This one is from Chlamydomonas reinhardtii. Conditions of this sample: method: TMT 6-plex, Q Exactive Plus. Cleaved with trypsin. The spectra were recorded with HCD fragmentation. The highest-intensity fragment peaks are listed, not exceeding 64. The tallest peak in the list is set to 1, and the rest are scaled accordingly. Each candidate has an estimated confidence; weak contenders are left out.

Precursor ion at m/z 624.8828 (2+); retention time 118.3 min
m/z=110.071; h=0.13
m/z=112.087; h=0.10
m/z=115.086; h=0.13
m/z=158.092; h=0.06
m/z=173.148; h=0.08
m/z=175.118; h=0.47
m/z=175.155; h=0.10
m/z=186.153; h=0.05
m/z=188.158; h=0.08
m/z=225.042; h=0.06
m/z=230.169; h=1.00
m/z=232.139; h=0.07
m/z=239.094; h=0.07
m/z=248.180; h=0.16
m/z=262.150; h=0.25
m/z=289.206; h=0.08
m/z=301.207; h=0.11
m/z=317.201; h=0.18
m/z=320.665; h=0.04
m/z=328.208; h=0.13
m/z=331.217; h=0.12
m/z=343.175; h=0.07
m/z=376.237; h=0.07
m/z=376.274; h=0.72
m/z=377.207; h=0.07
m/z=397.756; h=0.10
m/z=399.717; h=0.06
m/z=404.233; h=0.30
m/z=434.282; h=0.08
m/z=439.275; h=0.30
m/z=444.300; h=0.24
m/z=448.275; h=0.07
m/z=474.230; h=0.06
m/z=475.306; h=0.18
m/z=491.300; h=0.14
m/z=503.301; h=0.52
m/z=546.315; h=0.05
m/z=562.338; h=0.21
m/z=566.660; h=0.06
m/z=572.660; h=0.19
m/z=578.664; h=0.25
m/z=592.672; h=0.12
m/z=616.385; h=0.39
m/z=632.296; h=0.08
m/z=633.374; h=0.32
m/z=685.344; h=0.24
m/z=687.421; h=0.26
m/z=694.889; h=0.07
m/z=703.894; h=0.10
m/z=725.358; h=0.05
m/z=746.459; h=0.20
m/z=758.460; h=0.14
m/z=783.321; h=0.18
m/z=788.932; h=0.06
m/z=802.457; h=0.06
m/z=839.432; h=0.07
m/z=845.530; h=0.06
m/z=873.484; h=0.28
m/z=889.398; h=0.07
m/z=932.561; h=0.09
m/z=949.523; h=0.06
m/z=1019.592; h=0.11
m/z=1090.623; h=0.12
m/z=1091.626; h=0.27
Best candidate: (tmt)-SSVIAADK(tmt) - 99%
Modified residues: a TMT 6/10/11-plex tag on the N-terminus and a TMT 6/10/11-plex tag on K8
Chemical formula: C49[13C]8H99N11[15N]2O17
Calculated mass: 1247.7491 Da
Precursor mass error: +1.6 ppm
Intensity explained: 49%
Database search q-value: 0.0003
Taxon: Chlamydomonas reinhardtii
Precursor neutral mass: 1247.751 Da
Order not fixed by the main ion series: none
Annotation: y1+ (376.274), y2+ (491.300), y3+ (562.338), y4+ (633.374), y5+ (746.459), y6+ (845.530), y7+ (932.561), b1+ (317.201), b2+ (404.233), b3+ (503.301), b4+ (616.385), b5+ (687.421), b6+ (758.460), b7+ (873.484), a1+ (289.206), a2+ (376.237), a3+ (475.306), intact tag (230.169)